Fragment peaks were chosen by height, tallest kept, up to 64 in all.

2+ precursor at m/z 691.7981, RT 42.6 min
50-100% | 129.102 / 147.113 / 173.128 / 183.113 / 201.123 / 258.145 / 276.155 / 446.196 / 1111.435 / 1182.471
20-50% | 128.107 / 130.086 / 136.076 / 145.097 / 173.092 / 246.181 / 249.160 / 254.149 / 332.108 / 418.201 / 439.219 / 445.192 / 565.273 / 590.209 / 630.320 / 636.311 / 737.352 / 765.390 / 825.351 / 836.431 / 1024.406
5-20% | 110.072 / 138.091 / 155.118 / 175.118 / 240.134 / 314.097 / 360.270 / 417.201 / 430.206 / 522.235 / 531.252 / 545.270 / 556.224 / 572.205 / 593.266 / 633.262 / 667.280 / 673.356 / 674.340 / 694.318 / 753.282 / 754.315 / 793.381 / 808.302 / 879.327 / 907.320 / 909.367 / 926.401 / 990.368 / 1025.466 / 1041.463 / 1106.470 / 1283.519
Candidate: VTASDRYC[+47.9847]YEK (confidence 90%)
PTMs: trioxidation on C8; Monoisotopic mass: 1381.5820 Da; Precursor error: -0.3 ppm; Bond coverage: 9 of 10; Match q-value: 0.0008; Protein match: Disintegrin and metalloproteinase domain-containing protein 22 (Adam22, Q9R1V6); Taxon: Mus musculus; Order taken from the database: D5-R6
Assignments: 147.113 [y1], 276.155 [y2], 439.219 [y3], 590.209 [y4], 753.282 [y5], 1024.406 [y7], 1111.435 [y8], 556.224 [y8²⁺], 1182.471 [y9], 1283.519 [y10], 201.123 [b2], 630.320 [b6], 793.381 [b7], 129.102 [y1-H2O], 130.086 [y1-NH3], 258.145 [y2-H2O], 572.205 [y4-H2O], 633.262 [y10-H2O²⁺], 183.113 [b2-H2O], 254.149 [b3-H2O], 173.128 [a2], 765.390 [a7], 145.097 [internal-TA-CO], 173.092 [internal-TA], 430.206 [internal-ASDR], 136.076 [Imm-Y]

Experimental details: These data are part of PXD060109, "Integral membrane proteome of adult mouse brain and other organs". Sample species: Mus musculus. Membrane preparations extracted with 100 mM Na2CO3 pH 11, pellets solubilized in ComplexioLyte91, short SDS-PAGE, in-gel tryptic digestion; nanoLC C18 reversed-phase, LTQ Orbitrap XL (also Q Exactive HF-X), label-free quantification. Sample conditions: genotype: wild type; material: forebrain; extract: integral membrane fraction (carbonate-extracted); time: adult. The sample was digested using trypsin.